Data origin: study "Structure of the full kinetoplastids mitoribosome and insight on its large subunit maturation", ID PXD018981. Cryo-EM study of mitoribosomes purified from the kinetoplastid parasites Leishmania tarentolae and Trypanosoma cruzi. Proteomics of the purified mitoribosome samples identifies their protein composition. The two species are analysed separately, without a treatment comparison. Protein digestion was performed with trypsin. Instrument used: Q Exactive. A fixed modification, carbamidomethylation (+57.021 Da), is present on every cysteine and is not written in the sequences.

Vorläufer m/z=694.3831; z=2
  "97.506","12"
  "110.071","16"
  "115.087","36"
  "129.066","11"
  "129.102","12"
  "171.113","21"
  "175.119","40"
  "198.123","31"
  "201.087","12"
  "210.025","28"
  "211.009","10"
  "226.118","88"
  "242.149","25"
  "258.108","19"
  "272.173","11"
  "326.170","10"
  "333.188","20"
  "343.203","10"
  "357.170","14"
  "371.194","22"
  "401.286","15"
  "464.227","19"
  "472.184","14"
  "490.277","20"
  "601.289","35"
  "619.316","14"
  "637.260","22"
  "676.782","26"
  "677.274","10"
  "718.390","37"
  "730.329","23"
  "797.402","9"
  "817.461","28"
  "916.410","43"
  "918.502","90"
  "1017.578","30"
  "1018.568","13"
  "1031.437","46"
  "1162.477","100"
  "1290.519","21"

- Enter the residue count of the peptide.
  Residues: 13.

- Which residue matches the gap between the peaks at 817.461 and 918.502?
  The observed gap, 101.041, agrees with the residue mass of threonine (T), 101.048.

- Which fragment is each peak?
  175.119 = y1 | 272.173 = y2 | 343.203 = y3 | 490.277 = y4 | 619.316 = y5 | 718.390 = y6 | 817.461 = y7 | 918.502 = y8 | 1017.578 = y9 | 171.113 = b2 | 242.149 = b3 | 371.194 = b4 | 258.108 = internal GAE

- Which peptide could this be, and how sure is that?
  LGAEVTVVEFAPR 0.99

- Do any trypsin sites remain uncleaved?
  None.